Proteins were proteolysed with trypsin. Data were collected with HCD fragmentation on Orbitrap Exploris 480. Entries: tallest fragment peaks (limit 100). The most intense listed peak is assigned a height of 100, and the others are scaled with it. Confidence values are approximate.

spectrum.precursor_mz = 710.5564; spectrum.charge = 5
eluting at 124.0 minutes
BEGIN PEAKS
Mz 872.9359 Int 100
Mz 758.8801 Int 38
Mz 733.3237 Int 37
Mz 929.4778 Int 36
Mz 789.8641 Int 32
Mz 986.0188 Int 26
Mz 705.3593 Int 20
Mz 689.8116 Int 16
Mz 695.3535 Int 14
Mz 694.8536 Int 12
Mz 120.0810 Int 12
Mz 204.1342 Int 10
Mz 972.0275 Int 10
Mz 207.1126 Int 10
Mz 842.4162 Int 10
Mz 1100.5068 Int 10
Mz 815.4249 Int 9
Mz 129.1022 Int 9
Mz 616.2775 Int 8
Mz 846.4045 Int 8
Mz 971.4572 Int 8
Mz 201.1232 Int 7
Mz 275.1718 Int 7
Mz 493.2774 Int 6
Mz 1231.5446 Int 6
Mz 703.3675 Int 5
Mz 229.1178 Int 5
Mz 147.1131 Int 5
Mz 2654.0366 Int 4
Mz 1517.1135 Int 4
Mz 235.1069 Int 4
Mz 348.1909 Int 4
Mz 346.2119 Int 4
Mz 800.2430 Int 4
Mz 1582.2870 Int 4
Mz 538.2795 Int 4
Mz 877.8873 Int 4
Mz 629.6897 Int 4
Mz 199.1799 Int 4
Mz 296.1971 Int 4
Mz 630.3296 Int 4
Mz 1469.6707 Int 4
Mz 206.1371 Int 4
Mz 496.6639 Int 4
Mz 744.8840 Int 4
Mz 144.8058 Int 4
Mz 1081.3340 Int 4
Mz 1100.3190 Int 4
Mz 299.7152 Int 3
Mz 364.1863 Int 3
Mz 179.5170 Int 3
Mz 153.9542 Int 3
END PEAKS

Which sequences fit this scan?
1. (ac)-SAVITRC(cam)RVSSEQLDLLLSFMEEHPDFAAGK (prob. 0.98)

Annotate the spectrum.
872.94  b15++
758.88  b13++
733.32  y13++
929.48  b16++
789.86  y14++
986.02  b17++
705.36  y7+
689.81  y12++
695.35  b12++ isotope
694.85  b12++
120.08  immonium F
204.13  y2+
207.11  int. SF-CO
842.42  y8+
1100.51  y10+
815.42  b14++
129.10  y1-H2O+
616.28  y11++
846.40  y15++
971.46  y9+
201.12  int. LS
275.17  y3+
493.28  y5+
1231.54  y11+
229.12  int. LD
147.11  y1+
235.11  int. SF
348.19  int. LSF
346.21  y4+
630.33  b11++

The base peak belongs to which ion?
The ion b15++ gives the peak at m/z 872.9359; it corresponds to the first 15 residues (SAVITRCRVSSEQLD), charge 2+.

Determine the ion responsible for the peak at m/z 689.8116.
That's y12++ at m/z 689.8116, in other words the last 12 residues (FMEEHPDFAAGK), charge 2+.

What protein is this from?
Regulatory protein zeste (LOC113498421, A0A7E5W0Y7), residues 2 to 32.